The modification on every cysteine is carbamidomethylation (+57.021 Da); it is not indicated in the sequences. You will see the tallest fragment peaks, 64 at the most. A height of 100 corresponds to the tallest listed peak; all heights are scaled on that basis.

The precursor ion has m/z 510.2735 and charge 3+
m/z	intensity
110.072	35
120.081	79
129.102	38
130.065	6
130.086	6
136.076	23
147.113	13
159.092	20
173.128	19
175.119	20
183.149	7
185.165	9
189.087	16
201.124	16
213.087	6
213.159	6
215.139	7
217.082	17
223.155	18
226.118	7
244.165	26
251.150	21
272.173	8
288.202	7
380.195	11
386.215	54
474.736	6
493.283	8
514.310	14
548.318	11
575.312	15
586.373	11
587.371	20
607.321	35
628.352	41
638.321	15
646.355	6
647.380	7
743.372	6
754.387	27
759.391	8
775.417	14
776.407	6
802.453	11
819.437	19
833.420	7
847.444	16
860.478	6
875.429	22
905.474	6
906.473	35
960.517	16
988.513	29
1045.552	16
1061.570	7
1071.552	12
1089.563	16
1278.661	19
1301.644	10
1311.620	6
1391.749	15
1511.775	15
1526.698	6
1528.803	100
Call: HLELNFFNKPNR
P(correct): 99%
Modifications: none
Molecular formula: C70H105N21O18
Calculated monoisotopic mass: 1527.7946 Da
Precursor mass error: +2.6 ppm
Explained intensity: 46%
Cleavages seen: 10 of 11
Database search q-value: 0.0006
Measured neutral mass: 1527.799 Da
Specificity: one end was not made by the enzyme
Marked peaks: {"175.119": "y1", "386.215": "y3", "514.310": "y4", "628.352": "y5", "775.417": "y6", "575.312": "y9 2+", "1278.661": "y10", "1391.749": "y11", "251.150": "b2", "380.195": "b3", "493.283": "b4", "607.321": "b5", "754.387": "b6", "223.155": "a2", "1528.803": "p", "110.072": "immonium H", "120.081": "immonium F"}

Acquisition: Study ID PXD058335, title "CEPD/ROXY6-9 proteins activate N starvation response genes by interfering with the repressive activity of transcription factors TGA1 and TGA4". The sample is from Arabidopsis thaliana. Roots labeled with 150 µM biotin for 1 h; streptavidin bead enrichment of biotinylated proteins, SDS-PAGE in-gel trypsin digest, C18 StageTip cleanup; nanoLC-MS/MS on Q Exactive HF, DDA top10 HCD. Experimental condition: strain: Col-0; material: root; treatment: biotin 150 µM, 1 h; extract: streptavidin pull-down of biotinylated proteins. The enzyme used for digestion was trypsin. Spectra from Q Exactive HF. Processing: isotope clusters collapsed and converted to charge 1; other peaks left as measured.